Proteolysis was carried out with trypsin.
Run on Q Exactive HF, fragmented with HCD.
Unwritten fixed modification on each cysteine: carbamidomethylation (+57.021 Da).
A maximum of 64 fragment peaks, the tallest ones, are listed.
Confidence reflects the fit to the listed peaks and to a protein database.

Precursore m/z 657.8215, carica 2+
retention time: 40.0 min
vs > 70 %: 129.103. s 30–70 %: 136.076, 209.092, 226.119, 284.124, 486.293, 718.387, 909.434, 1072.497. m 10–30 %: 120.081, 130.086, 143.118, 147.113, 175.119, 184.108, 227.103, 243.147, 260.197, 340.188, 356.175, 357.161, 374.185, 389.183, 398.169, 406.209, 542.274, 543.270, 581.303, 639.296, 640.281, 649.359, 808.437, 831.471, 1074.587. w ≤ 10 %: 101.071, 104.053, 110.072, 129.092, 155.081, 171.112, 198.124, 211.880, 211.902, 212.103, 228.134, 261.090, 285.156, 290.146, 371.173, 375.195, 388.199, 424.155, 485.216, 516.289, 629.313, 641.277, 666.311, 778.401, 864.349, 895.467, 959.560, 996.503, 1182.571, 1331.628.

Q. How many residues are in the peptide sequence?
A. Residue count: 10.

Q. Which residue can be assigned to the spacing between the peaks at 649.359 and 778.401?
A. Here the gap is 129.042, a match for glutamate (E) with its residue mass of 129.043.

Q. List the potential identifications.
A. NKYMEYPEIK
Chance of being right: 99%

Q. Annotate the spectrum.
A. 104.05 [M immonium] | 129.10 [y1-H2O] | 130.09 [y1-NH3] | 136.08 [Y immonium] | 147.11 [y1] | 226.12 [b2-NH3] | 243.15 [b2] | 260.20 [y2] | 340.19 [PEI internal] | 388.20 [b3-H2O] | 389.18 [b3-NH3] | 406.21 [b3] | 424.16 [YME internal] | 486.29 [y4] | 649.36 [y5] | 778.40 [y6] | 909.43 [y7] | 1072.50 [y8] | 1182.57 [y9-H2O]

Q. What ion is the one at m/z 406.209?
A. That's b3 at m/z 406.209, in other words the first 3 residues (NKY), charge 1+.

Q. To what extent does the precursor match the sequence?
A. Computed m/z 657.8236, giving -3.1 ppm error.

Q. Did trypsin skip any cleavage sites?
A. The sequence shows 1: after K2.